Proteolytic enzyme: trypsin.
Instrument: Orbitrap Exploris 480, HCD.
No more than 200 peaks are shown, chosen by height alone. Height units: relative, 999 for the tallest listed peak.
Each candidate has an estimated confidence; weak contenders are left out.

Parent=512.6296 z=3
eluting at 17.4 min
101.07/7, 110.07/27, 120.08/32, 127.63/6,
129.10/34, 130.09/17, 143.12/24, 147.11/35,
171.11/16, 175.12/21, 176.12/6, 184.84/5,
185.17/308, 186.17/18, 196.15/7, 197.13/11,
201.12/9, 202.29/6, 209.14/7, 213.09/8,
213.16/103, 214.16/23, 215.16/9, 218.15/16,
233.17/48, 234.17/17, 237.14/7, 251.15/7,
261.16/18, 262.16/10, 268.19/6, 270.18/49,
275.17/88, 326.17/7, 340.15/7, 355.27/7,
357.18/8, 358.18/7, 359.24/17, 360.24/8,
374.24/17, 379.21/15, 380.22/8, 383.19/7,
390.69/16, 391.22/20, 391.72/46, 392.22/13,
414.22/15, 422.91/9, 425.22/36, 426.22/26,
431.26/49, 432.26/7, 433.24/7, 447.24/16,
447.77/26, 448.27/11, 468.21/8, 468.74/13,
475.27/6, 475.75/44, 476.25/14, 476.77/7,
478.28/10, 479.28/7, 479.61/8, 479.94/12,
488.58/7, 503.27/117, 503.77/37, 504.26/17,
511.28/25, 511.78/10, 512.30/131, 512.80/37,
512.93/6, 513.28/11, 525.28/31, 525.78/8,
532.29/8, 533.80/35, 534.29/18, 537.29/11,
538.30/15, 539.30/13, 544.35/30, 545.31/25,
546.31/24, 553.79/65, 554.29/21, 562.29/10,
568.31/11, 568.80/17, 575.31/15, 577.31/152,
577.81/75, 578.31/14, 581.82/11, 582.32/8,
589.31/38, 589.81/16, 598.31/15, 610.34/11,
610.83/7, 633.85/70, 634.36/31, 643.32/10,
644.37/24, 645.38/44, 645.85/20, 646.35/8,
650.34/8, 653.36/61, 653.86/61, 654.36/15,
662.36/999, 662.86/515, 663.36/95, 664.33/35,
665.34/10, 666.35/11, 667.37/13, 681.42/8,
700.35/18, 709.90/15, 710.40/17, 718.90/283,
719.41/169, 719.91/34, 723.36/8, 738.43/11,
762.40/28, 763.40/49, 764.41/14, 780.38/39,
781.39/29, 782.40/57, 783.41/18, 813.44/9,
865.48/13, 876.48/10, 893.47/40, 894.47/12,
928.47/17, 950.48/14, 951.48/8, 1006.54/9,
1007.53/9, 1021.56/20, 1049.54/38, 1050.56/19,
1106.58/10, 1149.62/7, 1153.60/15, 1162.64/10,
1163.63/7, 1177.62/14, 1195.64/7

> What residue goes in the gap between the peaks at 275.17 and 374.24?
That is a gap of 99.07, so it matches valine (V) (residue mass 99.07).

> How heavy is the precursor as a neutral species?
The calculation (m/z − 1.00728) × 3 returns 1534.867 Da.

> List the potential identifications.
VLGLSGDRGHLGVGAK
Confidence in the match: confident, 99%
Alternatives: none close

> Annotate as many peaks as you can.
[(110.07, "H immonium"), (129.10, "y_1-H2O"), (130.09, "y_1-NH3"), (143.12, "LG-CO internal"), (147.11, "y_1"), (171.11, "LG internal"), (185.17, "a_2"), (186.17, "a_2 iso1"), (201.12, "y_2-NH3"), (213.16, "b_2"), (218.15, "y_2"), (251.15, "HL internal"), (270.18, "b_3"), (275.17, "y_3"), (374.24, "y_4"), (391.22, "b_8-NH3++"), (431.26, "y_5"), (432.26, "y_5 iso1"), (447.77, "y_9++"), (448.27, "y_9++ iso1"), (479.61, "y_15+++"), (479.94, "y_15+++ iso1"), (525.28, "y_11-NH3++"), (525.78, "y_11-NH3++ iso1"), (533.80, "y_11++"), (534.29, "y_11++ iso1"), (544.35, "y_6"), (568.31, "y_12-H2O++"), (568.80, "y_12-NH3++"), (577.31, "y_12++"), (577.81, "y_12++ iso1"), (578.31, "y_12++ iso2"), (581.82, "b_12++"), (582.32, "b_12++ iso1"), (633.85, "y_13++"), (634.36, "y_13++ iso1"), (653.36, "y_14-H2O++"), (653.86, "y_14-NH3++"), (654.36, "y_14-NH3++ iso1"), (662.36, "y_14++"), (662.86, "y_14++ iso1"), (663.36, "y_14++ iso2"), (709.90, "y_15-H2O++"), (710.40, "y_15-H2O++ iso1"), (718.90, "y_15++"), (719.41, "y_15++ iso1"), (719.91, "y_15++ iso2"), (738.43, "y_8"), (1049.54, "y_11-NH3"), (1153.60, "y_12"), (1162.64, "b_12"), (1163.63, "b_12 iso1")]
Likely interfering peptide: QLDQIYSR, 2+, precursor 511.77. Ions: y_1 175.12, y_3 425.22, y_4 538.30, y_5 666.35, y_6 781.39, y_7 894.47